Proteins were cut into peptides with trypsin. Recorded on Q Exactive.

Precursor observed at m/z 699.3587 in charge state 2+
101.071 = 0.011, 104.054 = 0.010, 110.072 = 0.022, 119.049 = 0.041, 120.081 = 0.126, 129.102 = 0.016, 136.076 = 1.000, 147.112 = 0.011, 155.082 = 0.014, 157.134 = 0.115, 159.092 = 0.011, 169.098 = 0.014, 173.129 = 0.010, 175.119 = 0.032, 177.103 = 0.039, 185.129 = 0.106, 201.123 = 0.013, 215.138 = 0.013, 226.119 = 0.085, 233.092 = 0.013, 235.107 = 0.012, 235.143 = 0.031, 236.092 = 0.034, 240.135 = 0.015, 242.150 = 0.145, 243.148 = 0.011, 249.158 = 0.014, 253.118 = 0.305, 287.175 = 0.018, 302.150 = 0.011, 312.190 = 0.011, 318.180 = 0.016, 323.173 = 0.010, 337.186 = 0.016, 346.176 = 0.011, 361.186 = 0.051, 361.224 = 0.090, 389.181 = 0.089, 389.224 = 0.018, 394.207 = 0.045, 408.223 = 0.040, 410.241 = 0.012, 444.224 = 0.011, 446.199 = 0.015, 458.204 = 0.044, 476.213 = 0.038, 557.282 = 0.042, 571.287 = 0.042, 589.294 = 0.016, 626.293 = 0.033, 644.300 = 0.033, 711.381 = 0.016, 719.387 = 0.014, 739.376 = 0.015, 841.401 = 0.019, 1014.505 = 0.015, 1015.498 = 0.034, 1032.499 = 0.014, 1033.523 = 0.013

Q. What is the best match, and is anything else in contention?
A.
* ALGFPAPGAYSIYA - 0.99

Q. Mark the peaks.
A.
- 120.081: immonium F
- 136.076: immonium Y
- 155.082: int(PG)
- 157.134: a2+
- 169.098: int(PA)
- 173.129: int(SI-CO)
- 185.129: b2+
- 201.123: int(SI)
- 226.119: int(APG)
- 235.107: y2-H2O+
- 242.150: b3+
- 253.118: y2+
- 302.150: int(GFP)
- 318.180: int(LGF)
- 323.173: int(PAPG)
- 389.181: int(PGAY)
- 394.207: int(PAPGA)
- 476.213: int(PGAYS)
- 589.294: int(PGAYSI)
- 711.381: b8+
- 841.401: y8+
- 1014.505: b11-H2O+
- 1032.499: b11+

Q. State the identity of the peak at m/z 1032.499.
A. The ion observed at m/z 1032.499 is b11+. It represents the first 11 residues (ALGFPAPGAYS), charge 1+.

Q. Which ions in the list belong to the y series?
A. y2 and y8.